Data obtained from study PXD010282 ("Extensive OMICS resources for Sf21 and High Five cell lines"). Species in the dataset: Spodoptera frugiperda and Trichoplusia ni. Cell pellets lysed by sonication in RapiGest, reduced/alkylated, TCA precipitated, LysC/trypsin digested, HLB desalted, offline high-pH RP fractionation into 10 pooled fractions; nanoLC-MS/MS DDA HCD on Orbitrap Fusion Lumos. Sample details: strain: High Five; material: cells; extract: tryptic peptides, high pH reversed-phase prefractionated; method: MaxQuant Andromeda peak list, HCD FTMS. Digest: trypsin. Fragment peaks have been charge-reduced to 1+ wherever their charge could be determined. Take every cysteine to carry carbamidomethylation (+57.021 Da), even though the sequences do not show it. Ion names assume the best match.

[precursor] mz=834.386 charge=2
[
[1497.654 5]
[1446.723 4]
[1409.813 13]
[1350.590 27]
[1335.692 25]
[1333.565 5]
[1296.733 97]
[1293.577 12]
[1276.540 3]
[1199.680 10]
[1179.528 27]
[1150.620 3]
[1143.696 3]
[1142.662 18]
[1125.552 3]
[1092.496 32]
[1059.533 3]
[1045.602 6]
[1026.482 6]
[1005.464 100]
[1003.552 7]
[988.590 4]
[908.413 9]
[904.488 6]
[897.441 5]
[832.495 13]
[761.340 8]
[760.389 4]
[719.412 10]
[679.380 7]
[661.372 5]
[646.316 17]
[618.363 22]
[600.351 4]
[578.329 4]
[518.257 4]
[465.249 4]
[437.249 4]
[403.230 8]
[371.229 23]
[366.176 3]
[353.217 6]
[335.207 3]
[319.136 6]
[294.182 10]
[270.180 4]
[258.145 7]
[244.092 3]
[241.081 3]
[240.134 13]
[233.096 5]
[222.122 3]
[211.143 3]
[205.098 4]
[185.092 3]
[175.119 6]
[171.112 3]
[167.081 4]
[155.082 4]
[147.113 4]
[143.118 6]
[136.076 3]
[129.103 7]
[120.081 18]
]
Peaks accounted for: 175.119 y1+ +R, 403.230 y3+ +VE, 518.257 y4+ +D, 646.316 y5+ +Q, 761.340 y6+ +D, 908.413 y7+ +F, 1005.464 y8+ +P, 1092.496 y9+ +S, 1179.528 y10+ +S, 1293.577 y11+ +N, 1350.590 y12+ +G, 1497.654 y13+ +F, 171.112 b2+ +GI, 1276.540 y11-NH3+, 1333.565 y12-NH3+, 143.118 a2+, 167.081 internal-SP-H2O, 185.092 internal-SP, 205.098 internal-FG, 244.092 internal-DQ, 120.081 F immonium
Candidate peptides: {"GIFGNSSPFDQDVER": "very strong"}
Modifications: none
Calculated mass: 1666.7587 Da
Share of listed intensity explained: 43%
Cleavages seen: 12 of 14
Stretches of unproven order: G1-I2, V13-E14